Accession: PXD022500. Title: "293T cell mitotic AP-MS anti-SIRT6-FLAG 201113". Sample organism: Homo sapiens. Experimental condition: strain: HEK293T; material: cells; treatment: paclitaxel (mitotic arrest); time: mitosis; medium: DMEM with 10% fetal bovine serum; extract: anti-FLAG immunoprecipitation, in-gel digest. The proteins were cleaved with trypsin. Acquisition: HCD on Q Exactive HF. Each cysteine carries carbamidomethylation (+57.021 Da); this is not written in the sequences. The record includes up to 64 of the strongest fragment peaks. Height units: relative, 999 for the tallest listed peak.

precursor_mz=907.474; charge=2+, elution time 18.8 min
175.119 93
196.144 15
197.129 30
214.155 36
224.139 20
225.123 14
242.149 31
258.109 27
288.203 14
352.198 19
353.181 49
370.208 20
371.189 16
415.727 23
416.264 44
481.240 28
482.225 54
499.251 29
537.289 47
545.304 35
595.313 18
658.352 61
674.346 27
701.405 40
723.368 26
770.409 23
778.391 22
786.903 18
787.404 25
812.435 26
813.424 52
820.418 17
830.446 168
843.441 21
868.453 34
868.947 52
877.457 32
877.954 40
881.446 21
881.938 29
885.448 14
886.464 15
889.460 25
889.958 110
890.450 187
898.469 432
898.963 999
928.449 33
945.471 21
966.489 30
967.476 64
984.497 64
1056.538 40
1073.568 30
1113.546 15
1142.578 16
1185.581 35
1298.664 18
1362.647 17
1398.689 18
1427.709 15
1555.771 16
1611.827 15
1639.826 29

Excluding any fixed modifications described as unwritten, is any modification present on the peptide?
No reportable modification.

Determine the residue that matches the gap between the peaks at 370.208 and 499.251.
A residue mass of 129.043, that of glutamate (E), matches the observed gap of 129.043.

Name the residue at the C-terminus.
R, that is, arginine.

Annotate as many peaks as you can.
175.119 -> y1 +R, 288.203 -> y2 +L, 416.264 -> y3 +Q, 545.304 -> y4 +E, 701.405 -> y5 +R, 830.446 -> y6 +E, 945.471 -> y7 +D, 1073.568 -> y8 +K, 537.289 -> y8²⁺, 658.352 -> y10²⁺ +LE, 786.903 -> y12²⁺ +QE, 843.441 -> y13²⁺ +L, 242.149 -> b2 +QL, 370.208 -> b3 +Q, 499.251 -> b4 +E, 984.497 -> b8, 1113.546 -> b9 +E, 1398.689 -> b11 +RE, 1639.826 -> b13 +QL, 820.418 -> b13²⁺, 812.435 -> y6-H2O, 813.424 -> y6-NH3, 928.449 -> y7-NH3, 1056.538 -> y8-NH3, 1185.581 -> y9-NH3, 1298.664 -> y10-NH3, 1427.709 -> y11-NH3, 1555.771 -> y12-NH3, 778.391 -> y12-NH3²⁺, 224.139 -> b2-H2O, 225.123 -> b2-NH3, 352.198 -> b3-H2O, 353.181 -> b3-NH3, 481.240 -> b4-H2O, 482.225 -> b4-NH3, 595.313 -> b5-NH3, 723.368 -> b6-H2O, 966.489 -> b8-H2O, 967.476 -> b8-NH3, 214.155 -> a2, 1611.827 -> a13, 898.469 -> precursor-H2O²⁺, 898.963 -> precursor-NH3²⁺, 258.109 -> int QE, 371.189 -> int LQE, 787.404 -> y12²⁺ 13C

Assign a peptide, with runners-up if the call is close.
QLQELEKDEREQLR, probability 99%

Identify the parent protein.
E3 ubiquitin-protein ligase TRIM21 (TRIM21, P19474), residues 196 to 209.

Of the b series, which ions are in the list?
b2, b3, b4, b8, b9, b11 and b13.

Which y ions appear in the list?
y1, y2, y3, y4, y5, y6, y7, y8, y10, y12 and y13.